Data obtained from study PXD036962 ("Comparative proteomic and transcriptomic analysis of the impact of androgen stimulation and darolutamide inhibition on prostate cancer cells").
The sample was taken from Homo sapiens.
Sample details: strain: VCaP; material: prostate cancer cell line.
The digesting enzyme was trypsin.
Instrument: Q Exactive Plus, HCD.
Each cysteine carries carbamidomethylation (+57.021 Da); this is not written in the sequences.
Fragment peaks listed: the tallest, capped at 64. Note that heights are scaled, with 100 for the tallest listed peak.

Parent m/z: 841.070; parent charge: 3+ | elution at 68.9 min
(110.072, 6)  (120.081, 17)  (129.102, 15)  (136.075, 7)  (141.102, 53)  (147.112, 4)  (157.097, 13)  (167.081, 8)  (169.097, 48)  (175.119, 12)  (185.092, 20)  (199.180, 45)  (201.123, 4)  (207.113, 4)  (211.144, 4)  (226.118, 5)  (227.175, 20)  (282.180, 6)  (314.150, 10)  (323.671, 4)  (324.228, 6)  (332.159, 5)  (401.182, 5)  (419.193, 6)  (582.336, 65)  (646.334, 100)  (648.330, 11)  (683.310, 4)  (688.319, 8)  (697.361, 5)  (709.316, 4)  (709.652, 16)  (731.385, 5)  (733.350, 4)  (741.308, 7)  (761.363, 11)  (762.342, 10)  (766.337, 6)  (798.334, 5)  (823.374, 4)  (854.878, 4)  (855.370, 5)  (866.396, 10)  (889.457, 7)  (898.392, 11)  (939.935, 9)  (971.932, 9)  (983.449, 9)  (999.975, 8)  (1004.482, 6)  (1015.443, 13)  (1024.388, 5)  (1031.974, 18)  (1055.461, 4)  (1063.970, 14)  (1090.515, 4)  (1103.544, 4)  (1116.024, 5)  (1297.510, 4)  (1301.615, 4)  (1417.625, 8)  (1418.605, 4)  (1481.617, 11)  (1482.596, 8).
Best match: LLPAPSFSLDDM(+15.99)DVDKDPGGM(+15.99)LR (confidence 99%)
Modifications: oxidation on M12 and oxidation on M21
Calculated mass: 2520.1876 Da
Intensity explained: 58%
Cleavages seen: 15 of 22
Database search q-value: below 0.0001
Source protein: Rho guanine nucleotide exchange factor 16 (ARHGEF16, Q5VV41)
Taxon: Homo sapiens
Observed mass: 2520.188 Da
Stretches of unproven order: M12-D13, P18-L22
Explained peaks: {"175.12": "y1+", "646.33": "y6+", "323.67": "y6++", "761.36": "y7+", "889.46": "y8+", "1004.48": "y9+", "1103.54": "y10+", "683.31": "y12++", "798.33": "y14++", "854.88": "y15++", "898.39": "y16++", "971.93": "y17++", "1015.44": "y18++", "1063.97": "y19++", "227.18": "b2+", "324.23": "b3+", "582.34": "y6-CH4SO+", "697.36": "y7-CH4SO+", "1301.62": "y12-CH4SO+", "766.34": "y14-CH4SO++", "866.40": "y16-CH4SO++", "939.94": "y17-CH4SO++", "983.45": "y18-CH4SO++", "1031.97": "y19-CH4SO++", "1055.46": "y19-NH3++", "199.18": "a2+", "282.18": "int. LPA", "314.15": "int. PSF-H2O", "332.16": "int. PSF", "419.19": "int. PSFS", "120.08": "Imm-F"}